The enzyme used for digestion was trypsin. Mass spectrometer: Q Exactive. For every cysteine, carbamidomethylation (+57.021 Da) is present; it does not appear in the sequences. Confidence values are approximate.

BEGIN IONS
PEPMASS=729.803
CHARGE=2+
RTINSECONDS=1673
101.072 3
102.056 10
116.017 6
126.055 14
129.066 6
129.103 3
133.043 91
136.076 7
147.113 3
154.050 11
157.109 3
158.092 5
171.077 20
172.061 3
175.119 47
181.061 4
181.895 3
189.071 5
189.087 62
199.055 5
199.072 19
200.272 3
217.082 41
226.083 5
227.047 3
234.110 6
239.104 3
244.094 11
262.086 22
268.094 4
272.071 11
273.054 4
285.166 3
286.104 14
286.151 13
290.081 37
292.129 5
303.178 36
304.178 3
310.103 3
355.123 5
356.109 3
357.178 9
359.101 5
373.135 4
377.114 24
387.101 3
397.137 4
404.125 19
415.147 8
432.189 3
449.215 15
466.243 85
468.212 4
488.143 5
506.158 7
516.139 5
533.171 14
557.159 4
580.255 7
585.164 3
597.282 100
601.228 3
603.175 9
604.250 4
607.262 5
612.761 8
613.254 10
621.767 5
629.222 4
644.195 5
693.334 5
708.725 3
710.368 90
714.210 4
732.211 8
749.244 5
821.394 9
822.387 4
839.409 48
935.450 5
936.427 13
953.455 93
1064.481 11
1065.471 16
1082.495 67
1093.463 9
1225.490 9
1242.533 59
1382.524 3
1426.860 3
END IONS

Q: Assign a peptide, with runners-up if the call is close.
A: SECENELMYQR
How sure: 99%

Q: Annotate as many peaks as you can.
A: imm Q at 101.072, imm E at 102.056, imm C(cam) at 133.043, imm Y at 136.076, y1-H2O at 157.109, y1-NH3 at 158.092, y1 at 175.119, a2 at 189.087, b2-H2O at 199.072, b2 at 217.082, int. EN-H2O at 226.083, int. EN at 244.094, int. EC-CO at 262.086, int. EC-H2O at 272.071, y2-H2O at 285.166, y2-NH3 at 286.151, int. EC at 290.081, int. YQ at 292.129, y2 at 303.178, int. ENE-H2O at 355.123, int. NEL at 357.178, b3-H2O at 359.101, int. ENE at 373.135, b3 at 377.114, int. CEN at 404.125, y3-NH3 at 449.215, y3 at 466.243, b4-H2O at 488.143, b4 at 506.158, int. ECEN at 533.171, y4-NH3 at 580.255, y4 at 597.282, b5-NH3 at 603.175, y9-H2O++ at 612.761, y9-NH3++ at 613.254, y9++ at 621.767, y5-NH3 at 693.334, y5 at 710.368, b6-NH3 at 732.211, b6 at 749.244, y6-H2O at 821.394, y6-NH3 at 822.387, y6 at 839.409, y7-H2O at 935.450, y7-NH3 at 936.427, y7 at 953.455, y8-H2O at 1064.481, y8-NH3 at 1065.471, y8 at 1082.495, y9 at 1242.533